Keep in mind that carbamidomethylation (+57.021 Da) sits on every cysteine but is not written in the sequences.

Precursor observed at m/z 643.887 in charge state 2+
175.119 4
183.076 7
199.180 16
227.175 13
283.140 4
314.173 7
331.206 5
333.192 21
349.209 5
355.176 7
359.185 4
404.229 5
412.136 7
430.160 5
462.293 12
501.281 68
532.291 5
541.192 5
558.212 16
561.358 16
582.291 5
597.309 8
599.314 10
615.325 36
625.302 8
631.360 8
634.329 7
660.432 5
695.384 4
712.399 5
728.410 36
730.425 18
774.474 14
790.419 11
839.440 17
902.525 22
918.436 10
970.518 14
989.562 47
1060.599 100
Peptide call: ILASGANVVLTTK 99%
Modified residues: none
Bonds covered: 8 of 12
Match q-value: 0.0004
Protein match: T-complex protein 1 subunit alpha (PPAR00522_LOCUS1651, A0A7S0UNY5)
Residues: 285-297
Measured neutral mass: 1285.759 Da
Matched peaks:
349.21 → y3
462.29 → y4
561.36 → y5
660.43 → y6
774.47 → y7
902.53 → y9
989.56 → y10
1060.60 → y11
227.18 → b2
199.18 → a2

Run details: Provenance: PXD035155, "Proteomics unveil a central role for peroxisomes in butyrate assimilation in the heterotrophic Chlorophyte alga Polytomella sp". Organism of origin: Polytomella sp. SAG 198.80. Conditions of this sample: strain: SAG 198.80; material: cells; medium: HAP medium with acetate (1 gC/L); time: exponential growth phase. The protein sample was treated with trypsin for digestion. The instrument in this experiment was Q Exactive HF.